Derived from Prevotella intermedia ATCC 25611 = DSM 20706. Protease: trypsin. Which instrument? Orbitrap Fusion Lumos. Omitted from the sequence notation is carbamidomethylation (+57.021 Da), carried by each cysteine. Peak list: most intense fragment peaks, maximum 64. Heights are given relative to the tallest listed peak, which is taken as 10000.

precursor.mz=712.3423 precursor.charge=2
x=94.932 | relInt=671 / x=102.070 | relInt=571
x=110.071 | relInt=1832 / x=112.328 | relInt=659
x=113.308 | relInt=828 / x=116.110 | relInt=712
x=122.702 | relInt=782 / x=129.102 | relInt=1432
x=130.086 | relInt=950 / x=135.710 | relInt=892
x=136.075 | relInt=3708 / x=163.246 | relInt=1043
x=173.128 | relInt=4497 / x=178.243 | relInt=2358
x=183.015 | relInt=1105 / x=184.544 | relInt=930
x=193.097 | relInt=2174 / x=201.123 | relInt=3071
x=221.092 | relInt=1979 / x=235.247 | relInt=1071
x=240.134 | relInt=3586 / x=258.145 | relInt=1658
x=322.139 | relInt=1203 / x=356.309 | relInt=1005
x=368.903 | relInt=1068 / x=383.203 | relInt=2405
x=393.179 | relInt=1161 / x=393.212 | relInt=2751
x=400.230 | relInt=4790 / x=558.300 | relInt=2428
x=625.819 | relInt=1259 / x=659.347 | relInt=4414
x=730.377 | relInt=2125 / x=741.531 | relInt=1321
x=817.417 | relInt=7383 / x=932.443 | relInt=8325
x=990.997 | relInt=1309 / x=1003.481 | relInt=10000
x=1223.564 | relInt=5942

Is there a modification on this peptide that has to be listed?
The answer is no.

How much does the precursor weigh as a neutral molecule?
1422.670 Da, where the mass equals 2 times (m/z − 1.00728).

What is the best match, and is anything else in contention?
VTGYADSATGTPQR [99%]

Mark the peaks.
y3 = 400.230, y5 = 558.300, y6 = 659.347, y8 = 817.417, y9 = 932.443, y10 = 1003.481, y12 = 1223.564, b2 = 201.123, b3 = 258.145, y3-NH3 = 383.203, b3-H2O = 240.134, a2 = 173.128, internal GY-CO = 193.097, internal GY = 221.092, internal TGY = 322.139, internal TGYA = 393.179, Y immonium = 136.075

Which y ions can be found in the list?
y3, y5, y6, y8, y9, y10 and y12.

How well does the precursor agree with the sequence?
Expected m/z 712.3442; deviation -2.7 ppm.

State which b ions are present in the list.
b2 and b3.

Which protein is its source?
Major outer membrane protein OmpA (PI172_0587, A0AAD1F6L6), residues 328 to 341 (shared; other genes: 12).